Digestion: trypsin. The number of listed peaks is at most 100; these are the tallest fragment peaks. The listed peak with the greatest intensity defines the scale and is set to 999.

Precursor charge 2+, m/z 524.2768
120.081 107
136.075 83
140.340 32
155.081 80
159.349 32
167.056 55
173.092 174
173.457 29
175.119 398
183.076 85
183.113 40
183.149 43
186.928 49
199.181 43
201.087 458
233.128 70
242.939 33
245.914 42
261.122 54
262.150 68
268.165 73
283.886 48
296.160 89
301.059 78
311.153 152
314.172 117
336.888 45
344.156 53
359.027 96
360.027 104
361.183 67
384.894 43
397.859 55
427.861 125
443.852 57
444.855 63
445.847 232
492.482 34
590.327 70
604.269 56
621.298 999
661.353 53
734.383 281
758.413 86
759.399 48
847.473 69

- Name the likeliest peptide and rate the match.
  * EAILPYADR - 0.99

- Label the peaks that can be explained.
    136.075 imm(Y)
  173.092 a2+
  175.119 y1+
  183.076 b2-H2O+
  201.087 b2+
  233.128 PY-CO internal
  261.122 PY internal
  296.160 b3-H2O+
  311.153 y5++
  314.172 b3+
  344.156 y3-NH3+
  361.183 y3+
  604.269 y5-NH3+
  621.298 y5+
  734.383 y6+
  758.413 b7+
  847.473 y7+

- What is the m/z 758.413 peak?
  The peak at m/z 758.413 is b7+: the first 7 residues (EAILPYA), charge 1+.

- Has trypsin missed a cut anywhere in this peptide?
  Missed cleavages: none.

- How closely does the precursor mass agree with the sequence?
  Error -0.6 ppm vs. calculated m/z 524.2771.